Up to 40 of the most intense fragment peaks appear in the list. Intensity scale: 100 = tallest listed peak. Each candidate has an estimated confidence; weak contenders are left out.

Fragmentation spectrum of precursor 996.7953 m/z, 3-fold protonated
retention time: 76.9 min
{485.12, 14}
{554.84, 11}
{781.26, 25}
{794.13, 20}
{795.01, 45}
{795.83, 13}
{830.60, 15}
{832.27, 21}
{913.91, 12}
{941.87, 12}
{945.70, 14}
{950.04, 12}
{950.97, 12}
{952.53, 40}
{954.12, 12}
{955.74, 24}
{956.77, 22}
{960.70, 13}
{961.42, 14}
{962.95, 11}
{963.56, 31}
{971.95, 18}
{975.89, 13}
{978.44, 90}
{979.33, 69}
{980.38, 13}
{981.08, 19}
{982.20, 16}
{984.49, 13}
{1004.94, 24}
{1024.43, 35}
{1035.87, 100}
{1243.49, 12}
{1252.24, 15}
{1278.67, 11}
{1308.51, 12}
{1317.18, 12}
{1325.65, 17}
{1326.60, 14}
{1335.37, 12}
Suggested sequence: NAGLEPSSIIDEVTGNSNTSYGYDALN[Deamidated]GK selected as M+1
Reliability: 0.25
Not ruled out: NAGLEPSSIIDEVTGN[Deamidated]SNTSYGYDALN[Deamidated]GK, 0.15; NAGLEPSSIIDEVTGNSN[Deamidated]TSYGYDALN[Deamidated]GK, 0.10; NAGLEPSSIIDEVTGNSN[Deamidated]TSYGYDALNGK selected as M+1, 0.05; none of these, 0.45
Neutral mass: 2987.364 Da (M+1 peak)
Ions assigned (first sequence):
mz,ion
485.12,b5
781.26,y7 or y15^2
832.27,y16^2
945.70,y18^2
1252.24,y24^2
1278.67,b25^2
1308.51,b13-NH3
1325.65,b13
1326.60,b13 13C
1335.37,b26^2

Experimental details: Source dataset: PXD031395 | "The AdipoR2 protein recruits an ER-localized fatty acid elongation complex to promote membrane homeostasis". Species listed for the study: Caenorhabditis elegans and Homo sapiens. Sample conditions: material: whole worms; extract: anti-HA immunoprecipitate; method: Orbitrap Fusion, CID ion trap. Digest: trypsin. Fragmentation by CID. MS2 resolution: low (0.5 m/z tolerance).